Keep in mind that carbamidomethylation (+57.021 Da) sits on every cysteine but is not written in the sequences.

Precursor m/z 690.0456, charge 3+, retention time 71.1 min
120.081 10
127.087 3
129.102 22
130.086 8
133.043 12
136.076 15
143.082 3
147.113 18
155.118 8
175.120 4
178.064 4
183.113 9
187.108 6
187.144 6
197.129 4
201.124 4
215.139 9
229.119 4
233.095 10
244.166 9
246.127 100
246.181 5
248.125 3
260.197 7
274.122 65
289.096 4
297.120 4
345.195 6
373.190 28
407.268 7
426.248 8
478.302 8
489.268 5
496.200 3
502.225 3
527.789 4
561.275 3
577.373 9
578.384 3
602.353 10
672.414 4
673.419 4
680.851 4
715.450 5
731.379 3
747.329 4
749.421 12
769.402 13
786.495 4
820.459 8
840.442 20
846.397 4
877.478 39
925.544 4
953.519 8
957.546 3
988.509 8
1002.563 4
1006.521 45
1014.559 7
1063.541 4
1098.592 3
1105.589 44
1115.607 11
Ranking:
#1 LRMPVGDAITGNQILDQVK: confident
Calculated mass: 2067.1147 Da
Precursor error: +0.2 ppm
Explained intensity: 19%
Bonds covered: 9 of 18
From protein: Vitellogenin domain-containing protein (apobb.1, A0A8C4GX89)
Species: Dicentrarchus labrax
Measured neutral mass: 2067.115 Da
Stretches of unproven order: L1-D7, N12-I14, D16-Q17
Interpreted peaks: y1 (147.113), y2 (246.181), y4 (489.268), y5 (602.353), y8 (957.546), y9 (1014.559), y10 (1115.607), b7 (769.402), b8 (840.442), b9 (953.519), b10++ (527.789), y1-H2O (129.102), y1-NH3 (130.086), y10-NH3 (1098.592), b2-NH3++ (127.087)
Apparently also in the isolation window: CLVEGAGDVAFIK (2+, m/z 689.85): y2 (260.197), b2 (274.122), b3 (373.190), y3 (407.268), y4 (478.302), y5 (577.373), y7 (749.421), y8 (820.459), y9 (877.478), y10 (1006.521), y11 (1105.589)

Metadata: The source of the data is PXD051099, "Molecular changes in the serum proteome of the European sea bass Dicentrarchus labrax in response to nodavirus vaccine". Biological source: Dicentrarchus labrax. Experimental condition: material: blood serum. Digestion enzyme: trypsin. The mass spectrometer was Orbitrap Exploris 480.